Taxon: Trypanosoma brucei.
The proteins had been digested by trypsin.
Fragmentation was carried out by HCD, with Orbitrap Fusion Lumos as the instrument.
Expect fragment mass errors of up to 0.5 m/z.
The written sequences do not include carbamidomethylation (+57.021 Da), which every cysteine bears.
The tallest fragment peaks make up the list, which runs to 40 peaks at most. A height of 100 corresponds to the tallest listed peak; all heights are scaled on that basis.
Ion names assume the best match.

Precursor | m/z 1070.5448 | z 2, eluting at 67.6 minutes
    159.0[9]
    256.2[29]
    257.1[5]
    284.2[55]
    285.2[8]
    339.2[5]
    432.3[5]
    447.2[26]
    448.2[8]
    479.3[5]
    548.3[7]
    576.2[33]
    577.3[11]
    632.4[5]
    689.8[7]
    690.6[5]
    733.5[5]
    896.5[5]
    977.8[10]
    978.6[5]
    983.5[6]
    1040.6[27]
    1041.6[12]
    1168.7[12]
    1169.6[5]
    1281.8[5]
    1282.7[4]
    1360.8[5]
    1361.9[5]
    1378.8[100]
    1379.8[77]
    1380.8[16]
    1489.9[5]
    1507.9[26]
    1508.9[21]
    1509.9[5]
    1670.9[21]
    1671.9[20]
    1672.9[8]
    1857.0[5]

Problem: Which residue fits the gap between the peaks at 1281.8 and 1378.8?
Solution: The match is proline (P): gap 97.0, residue mass 97.1.

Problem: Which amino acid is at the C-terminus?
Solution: Arginine, i.e. R.

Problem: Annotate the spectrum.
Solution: 432.3 (y4) | 632.4 (y6 +SL) | 733.5 (y7 +T) | 896.5 (y8 +Y) | 983.5 (y9 +S) | 1040.6 (y10 +G) | 1168.7 (y11 +Q) | 1281.8 (y12 +L) | 1378.8 (y13 +P) | 1507.9 (y14 +E) | 1670.9 (y15 +Y) | 1857.0 (y16 +W) | 977.8 (y17++ +P) | 284.2 (b3 +SVP) | 576.2 (y11-H2O++) | 1360.8 (y13-H2O) | 1489.9 (y14-H2O) | 256.2 (a3) | 159.0 (immonium W) | 1041.6 (y10 isotope) | 1169.6 (y11 isotope) | 1282.7 (y12 isotope) | 1379.8 (y13 isotope) | 1671.9 (y15 isotope)

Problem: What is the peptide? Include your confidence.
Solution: SVPWYEPLQGSYTSLSGLR
Assignment confidence: 99%
Lower-ranked matches: none

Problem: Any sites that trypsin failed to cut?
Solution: It has none.

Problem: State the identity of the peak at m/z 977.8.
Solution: The signal at m/z 977.8 corresponds to y17++, namely the last 17 residues (PWYEPLQGSYTSLSGLR), charge 2+.

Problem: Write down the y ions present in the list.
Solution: y4, y6, y7, y8, y9, y10, y11, y12, y13, y14, y15, y16 and y17.

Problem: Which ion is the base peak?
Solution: The ion y13 accounts for m/z 1378.8: the last 13 residues (PLQGSYTSLSGLR), charge 1+.